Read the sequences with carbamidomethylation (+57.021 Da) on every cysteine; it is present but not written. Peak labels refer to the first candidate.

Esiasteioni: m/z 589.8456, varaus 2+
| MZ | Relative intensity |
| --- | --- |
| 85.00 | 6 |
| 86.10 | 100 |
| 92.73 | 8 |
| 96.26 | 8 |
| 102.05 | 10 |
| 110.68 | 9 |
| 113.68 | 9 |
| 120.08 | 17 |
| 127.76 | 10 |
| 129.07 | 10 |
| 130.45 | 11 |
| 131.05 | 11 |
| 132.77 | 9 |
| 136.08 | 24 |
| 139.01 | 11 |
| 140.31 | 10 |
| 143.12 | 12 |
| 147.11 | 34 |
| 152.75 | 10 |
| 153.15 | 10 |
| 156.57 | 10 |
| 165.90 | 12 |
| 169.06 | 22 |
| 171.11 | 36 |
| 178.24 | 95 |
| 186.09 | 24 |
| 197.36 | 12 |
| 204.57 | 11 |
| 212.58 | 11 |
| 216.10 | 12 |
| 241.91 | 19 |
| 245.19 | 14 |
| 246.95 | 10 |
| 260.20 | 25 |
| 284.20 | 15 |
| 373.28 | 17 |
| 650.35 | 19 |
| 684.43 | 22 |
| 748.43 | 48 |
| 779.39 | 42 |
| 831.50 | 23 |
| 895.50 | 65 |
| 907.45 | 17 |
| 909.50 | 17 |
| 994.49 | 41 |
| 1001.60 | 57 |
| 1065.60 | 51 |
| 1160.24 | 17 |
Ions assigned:
147.11,y1 +K
260.20,y2 +L
373.28,y3 +L
748.43,y6 +DM(ox)I
895.50,y7 +F
1065.60,y9 +GL
171.11,b2 +IG
284.20,b3 +L
684.43,y6-CH4SO
831.50,y7-CH4SO
1001.60,y9-CH4SO
143.12,a2
86.10,imm L/I
120.08,imm F
Potential peptides: {"IGLFDM(ox)ILLK": "99%"}
Modifications: oxidation on M6
Formula: C56H95N11O14S
Precursor mass error: -1.2 ppm
Intensity explained: 48%
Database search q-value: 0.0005
Measured neutral mass: 1177.677 Da
Order taken from the database: D5-I7

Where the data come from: The biological material was derived from Prevotella intermedia ATCC 25611 = DSM 20706. Cells lysed and fractionated; SDS-PAGE into 12 gel segments, in-gel trypsin digestion; Dionex UHPLC with Orbitrap Fusion Lumos, FAIMS, HCD/CID/ETD/EThcD. The sample: strain: ATCC 25611. Cleaved with trypsin. Instrument for these spectra: Orbitrap Fusion Lumos.